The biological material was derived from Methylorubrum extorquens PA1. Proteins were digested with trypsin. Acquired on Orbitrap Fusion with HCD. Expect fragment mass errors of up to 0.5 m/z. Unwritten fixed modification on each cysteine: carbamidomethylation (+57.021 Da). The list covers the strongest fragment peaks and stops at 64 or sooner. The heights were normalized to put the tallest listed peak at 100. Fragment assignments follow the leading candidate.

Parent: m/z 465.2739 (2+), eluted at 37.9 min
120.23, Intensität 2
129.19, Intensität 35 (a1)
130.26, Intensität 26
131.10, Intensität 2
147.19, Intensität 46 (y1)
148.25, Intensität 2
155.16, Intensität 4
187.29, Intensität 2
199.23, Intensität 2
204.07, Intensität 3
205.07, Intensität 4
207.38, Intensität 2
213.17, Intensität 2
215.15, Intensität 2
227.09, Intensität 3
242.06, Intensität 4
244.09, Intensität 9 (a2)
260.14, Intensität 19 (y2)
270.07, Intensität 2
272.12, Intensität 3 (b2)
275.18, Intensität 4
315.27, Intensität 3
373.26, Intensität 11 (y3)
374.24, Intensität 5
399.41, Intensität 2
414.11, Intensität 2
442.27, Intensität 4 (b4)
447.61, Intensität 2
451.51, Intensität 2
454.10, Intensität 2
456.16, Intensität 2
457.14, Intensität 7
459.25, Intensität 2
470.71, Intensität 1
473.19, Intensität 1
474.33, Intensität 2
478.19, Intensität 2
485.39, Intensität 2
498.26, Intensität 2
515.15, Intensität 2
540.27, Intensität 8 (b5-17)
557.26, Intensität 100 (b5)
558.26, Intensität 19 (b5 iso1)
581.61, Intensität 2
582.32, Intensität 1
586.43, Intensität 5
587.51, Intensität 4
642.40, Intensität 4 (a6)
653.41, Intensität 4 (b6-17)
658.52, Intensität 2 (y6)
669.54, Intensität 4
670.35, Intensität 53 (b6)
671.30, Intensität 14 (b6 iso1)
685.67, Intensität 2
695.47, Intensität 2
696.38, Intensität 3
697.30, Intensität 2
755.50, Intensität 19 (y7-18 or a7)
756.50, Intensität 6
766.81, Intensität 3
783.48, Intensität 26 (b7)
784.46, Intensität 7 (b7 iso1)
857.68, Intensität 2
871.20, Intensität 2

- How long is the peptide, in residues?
  Number of residues: 8.

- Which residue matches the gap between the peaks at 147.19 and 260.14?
  The gap comes to 112.95. The residue that fits is leucine or isoleucine (L/I), residue mass 113.08.

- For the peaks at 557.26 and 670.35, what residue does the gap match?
  The spacing comes out at 113.09. That corresponds to leucine or isoleucine (L/I), residue mass 113.08.

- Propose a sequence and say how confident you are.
  RDGLDILK (confident)

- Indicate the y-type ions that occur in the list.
  y1, y2, y3 and y6.

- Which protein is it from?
  Ribosome-recycling factor (frr, A9W4H6), residues 135 to 142.